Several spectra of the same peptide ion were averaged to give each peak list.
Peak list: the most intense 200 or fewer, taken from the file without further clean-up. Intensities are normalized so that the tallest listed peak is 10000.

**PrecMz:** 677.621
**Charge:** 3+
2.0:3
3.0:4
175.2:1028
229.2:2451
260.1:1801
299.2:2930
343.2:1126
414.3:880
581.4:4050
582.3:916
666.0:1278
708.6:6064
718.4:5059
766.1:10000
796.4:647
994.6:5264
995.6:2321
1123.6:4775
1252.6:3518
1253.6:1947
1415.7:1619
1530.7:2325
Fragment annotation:
b3	260.1
b4-H2O	299.2
y5	581.4
y5 iso1	582.3
y11^2	708.6
y6	718.4
y12^2	766.1
y8	994.6
y8 iso1	995.6
y9	1123.6
y10	1252.6
y10 iso1	1253.6
y11	1415.7
y12	1530.7
Call: DGSGAIDYEEFEHMMTAK
Assignment confidence: fairly high, 90%
Modified residues: none
Elemental formula: C86H127N21O32S2
Calculated monoisotopic mass: 2029.8397 Da
Explained intensity: 88%
Cleavages seen: 8 of 17
Residues the ladder does not order: D1-S3, G4-I6, F11-E12, M14-K18

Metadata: The sample is from Zea mays. For these spectra the fragmentation method was HCD. Fragment m/z values are accurate only to about 0.5.